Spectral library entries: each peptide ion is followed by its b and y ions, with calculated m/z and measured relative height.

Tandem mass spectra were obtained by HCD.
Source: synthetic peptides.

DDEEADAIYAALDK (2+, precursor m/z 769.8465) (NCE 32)
    147.113 / 33 y(1)
    231.061 / 93 b(2)
    262.140 / 38 y(2)
    360.104 / 63 b(3)
    375.224 / 31 y(3)
    446.261 / 52 y(4)
    489.146 / 25 b(4)
    517.298 / 50 y(5)
    560.183 / 8 b(5)
    675.210 / 9 b(6)
    680.361 / 100 y(6)
    746.247 / 12 b(7)
    793.445 / 43 y(7)
    864.483 / 42 y(8)
    979.509 / 76 y(9)
    1050.547 / 88 y(10)
    1179.589 / 45 y(11)
    1308.632 / 4 y(12)

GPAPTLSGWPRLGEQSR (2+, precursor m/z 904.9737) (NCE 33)
    155.081 / 20 b(2)
    175.119 / 83 y(1)
    226.119 / 43 b(3)
    262.151 / 10 y(2)
    390.210 / 63 y(3)
    576.274 / 12 y(5)
    681.357 / 14 b(8)
    689.358 / 20 y(6)
    792.418 / 100 y(14)²⁺
    827.937 / 43 y(15)²⁺
    1120.590 / 12 b(11)
    1419.738 / 39 b(14)

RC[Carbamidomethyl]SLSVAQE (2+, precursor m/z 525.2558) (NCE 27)
    148.060 / 28 y(1)
    276.119 / 30 y(2)
    302.647 / 2 b(5)²⁺
    317.139 / 1 b(2)
    347.156 / 15 y(3)
    352.181 / 11 b(6)²⁺
    387.700 / 36 b(7)²⁺
    404.171 / 1 b(3)
    446.225 / 2 y(4)
    451.729 / 3 b(8)²⁺
    517.255 / 10 b(4)
    533.257 / 1 y(5)
    604.287 / 24 b(5)
    646.341 / 1 y(6)
    703.356 / 100 b(6)
    733.373 / 1 y(7)
    774.393 / 74 b(7)
    902.451 / 23 b(8)

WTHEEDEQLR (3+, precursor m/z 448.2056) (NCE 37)
    144.605 / 1 y(2)²⁺
    175.119 / 100 y(1)
    288.203 / 64 y(2)
    399.656 / 1 b(6)²⁺
    416.262 / 72 y(3)
    425.193 / 7 b(3)
    528.241 / 20 y(8)²⁺
    545.304 / 60 y(4)
    554.236 / 3 b(4)
    578.765 / 4 y(9)²⁺
    660.331 / 36 y(5)
    683.278 / 2 b(5)
    789.374 / 31 y(6)
    798.305 / 3 b(6)
    918.416 / 55 y(7)
    927.348 / 1 b(7)
    1055.475 / 1 y(8)

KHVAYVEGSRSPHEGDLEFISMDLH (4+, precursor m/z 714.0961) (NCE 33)
    156.077 / 100 y(1)
    266.161 / 11 b(2)
    269.161 / 27 y(2)
    365.230 / 7 b(3)
    384.188 / 8 y(3)
    436.267 / 3 b(4)
    483.585 / 2 b(13)³⁺
    515.228 / 7 y(4)
    526.599 / 2 b(14)³⁺
    545.606 / 1 b(15)³⁺
    576.263 / 3 y(15)³⁺
    583.948 / 21 b(16)³⁺
    599.330 / 3 b(5)
    602.260 / 31 y(5)
    607.817 / 2 b(11)²⁺
    621.643 / 5 b(17)³⁺
    657.307 / 3 y(17)³⁺
    664.657 / 10 b(18)³⁺
    713.680 / 4 b(19)³⁺
    715.344 / 13 y(6)
    724.873 / 3 b(13)²⁺
    817.905 / 1 b(15)²⁺
    827.441 / 4 b(7)
    862.408 / 9 b(23)³⁺
    862.413 / 9 y(7)
    863.408 / 6 y(23)³⁺
    875.419 / 8 b(16)²⁺
    931.961 / 2 b(17)²⁺
    991.455 / 4 y(8)
    996.482 / 10 b(18)²⁺
    1070.016 / 3 b(19)²⁺
    1294.608 / 2 y(23)²⁺

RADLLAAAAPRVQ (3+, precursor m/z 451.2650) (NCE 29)
    147.076 / 2 y(1)
    228.146 / 1 b(2)
    228.632 / 1 b(4)²⁺
    246.145 / 1 y(2)
    250.153 / 22 y(4)²⁺
    285.174 / 5 b(5)²⁺
    285.672 / 8 y(5)²⁺
    320.692 / 18 b(6)²⁺
    321.190 / 6 y(6)²⁺
    343.172 / 12 b(3)
    356.211 / 17 b(7)²⁺
    356.709 / 6 y(7)²⁺
    391.730 / 3 b(8)²⁺
    392.227 / 1 y(8)²⁺
    402.246 / 2 y(3)
    456.257 / 35 b(4)
    499.299 / 100 y(4)
    553.825 / 1 b(11)²⁺
    569.341 / 38 b(5)
    570.336 / 42 y(5)
    598.343 / 1 y(12)²⁺
    603.359 / 1 b(12)²⁺
    640.378 / 46 b(6)
    641.373 / 46 y(6)
    711.415 / 27 b(7)
    712.410 / 24 y(7)
    782.452 / 11 b(8)
    783.447 / 12 y(8)
    853.489 / 1 b(9)

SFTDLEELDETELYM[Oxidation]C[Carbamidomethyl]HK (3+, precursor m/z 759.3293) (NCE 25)
    147.113 / 3 y(1)
    235.108 / 30 b(2)
    336.155 / 7 b(3)
    434.196 / 1 y(6)²⁺
    444.202 / 2 y(3)
    451.182 / 6 b(4)
    564.266 / 1 b(5)
    591.238 / 6 y(4)
    613.763 / 1 y(9)²⁺
    671.276 / 7 y(10)²⁺
    693.309 / 1 b(6)
    727.818 / 13 y(11)²⁺
    754.301 / 11 y(5)
    792.339 / 22 y(12)²⁺
    856.861 / 39 y(13)²⁺
    867.385 / 8 y(6)
    913.403 / 30 y(14)²⁺
    970.916 / 37 y(15)²⁺
    996.428 / 5 y(7)
    1021.440 / 100 y(16)²⁺
    1097.475 / 7 y(8)
    1226.518 / 4 y(9)
    1341.545 / 9 y(10)
    1454.629 / 3 y(11)
    1583.672 / 1 y(12)

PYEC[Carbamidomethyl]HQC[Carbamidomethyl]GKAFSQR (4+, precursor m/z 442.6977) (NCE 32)
    175.119 / 26 y(1)
    195.608 / 1 y(3)²⁺
    261.123 / 15 b(2)
    269.143 / 5 y(4)²⁺
    303.178 / 14 y(2)
    304.661 / 1 y(5)²⁺
    344.131 / 5 b(5)²⁺
    368.709 / 4 y(6)²⁺
    390.166 / 6 b(3)
    390.210 / 100 y(3)
    397.219 / 7 y(7)²⁺
    406.865 / 8 y(10)³⁺
    408.161 / 7 b(6)²⁺
    411.171 / 4 b(10)³⁺
    460.208 / 21 y(11)³⁺
    477.235 / 18 y(8)²⁺
    488.176 / 2 b(7)²⁺
    503.222 / 11 y(12)³⁺
    516.687 / 4 b(8)²⁺
    537.278 / 95 y(4)
    541.264 / 11 y(9)²⁺
    550.197 / 6 b(4)
    557.577 / 42 y(13)³⁺
    580.734 / 7 b(9)²⁺
    608.315 / 98 y(5)
    609.793 / 38 y(10)²⁺
    616.253 / 3 b(10)²⁺
    687.255 / 8 b(5)
    689.809 / 39 y(11)²⁺
    736.410 / 6 y(6)
    754.330 / 13 y(12)²⁺
    793.432 / 16 y(7)
    815.314 / 3 b(6)
    953.462 / 13 y(8)
    1081.521 / 10 y(9)
    1218.580 / 1 y(10)

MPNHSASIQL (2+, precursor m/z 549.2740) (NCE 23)
    132.102 / 11 y(1)
    260.160 / 34 y(2)
    363.155 / 4 b(7)²⁺
    373.245 / 3 y(3)
    419.697 / 14 b(8)²⁺
    460.277 / 1 y(4)
    480.202 / 3 b(4)
    483.727 / 100 b(9)²⁺
    567.234 / 2 b(5)
    638.271 / 11 b(6)
    725.304 / 28 b(7)
    838.388 / 69 b(8)
    869.448 / 2 y(8)
    966.446 / 22 b(9)

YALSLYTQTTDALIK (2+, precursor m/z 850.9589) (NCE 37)
    147.113 / 14 y(1)
    235.108 / 100 b(2)
    260.197 / 14 y(2)
    348.192 / 14 b(3)
    373.281 / 10 y(3)
    435.224 / 13 b(4)
    444.318 / 24 y(4)
    548.308 / 2 b(5)
    559.345 / 8 y(5)
    660.393 / 10 y(6)
    761.440 / 14 y(7)
    889.499 / 8 y(8)
    990.547 / 24 y(9)
    1153.610 / 17 y(10)
    1266.694 / 4 y(11)
    1353.726 / 6 y(12)
    1466.810 / 1 y(13)

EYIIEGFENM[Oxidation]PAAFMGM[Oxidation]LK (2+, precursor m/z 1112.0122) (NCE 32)
    147.113 / 4 y(1)
    260.197 / 6 y(2)
    293.113 / 100 b(2)
    406.197 / 69 b(3)
    464.254 / 34 y(4)
    519.281 / 16 b(4)
    595.294 / 22 y(5)
    648.324 / 7 b(5)
    705.345 / 3 b(6)
    742.363 / 29 y(6)
    813.400 / 15 y(7)
    852.414 / 3 b(7)
    884.437 / 7 y(8)
    981.490 / 70 y(9)
    1095.499 / 3 b(9)
    1128.525 / 8 y(10)
    1242.535 / 13 b(10)
    1242.568 / 13 y(11)
    1371.611 / 8 y(12)
    1575.700 / 6 y(14)

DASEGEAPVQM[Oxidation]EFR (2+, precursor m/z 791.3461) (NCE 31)
    175.119 / 10 y(1)
    187.071 / 23 b(2)
    274.103 / 17 b(3)
    322.187 / 9 y(2)
    403.146 / 8 b(4)
    451.230 / 5 y(3)
    460.167 / 4 b(5)
    461.726 / 17 y(7)²⁺
    497.245 / 8 y(8)²⁺
    589.210 / 7 b(6)
    590.277 / 16 y(10)²⁺
    598.265 / 9 y(4)
    660.247 / 7 b(7)
    726.324 / 14 y(5)
    825.392 / 6 y(6)
    922.445 / 100 y(7)
    993.482 / 40 y(8)
    1122.525 / 10 y(9)
    1179.546 / 27 y(10)
    1308.589 / 6 y(11)

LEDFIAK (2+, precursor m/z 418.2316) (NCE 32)
    147.113 / 55 y(1)
    218.150 / 94 y(2)
    243.134 / 35 b(2)
    331.234 / 27 y(3)
    358.161 / 20 b(3)
    478.302 / 37 y(4)
    505.229 / 10 b(4)
    593.329 / 92 y(5)
    722.372 / 100 y(6)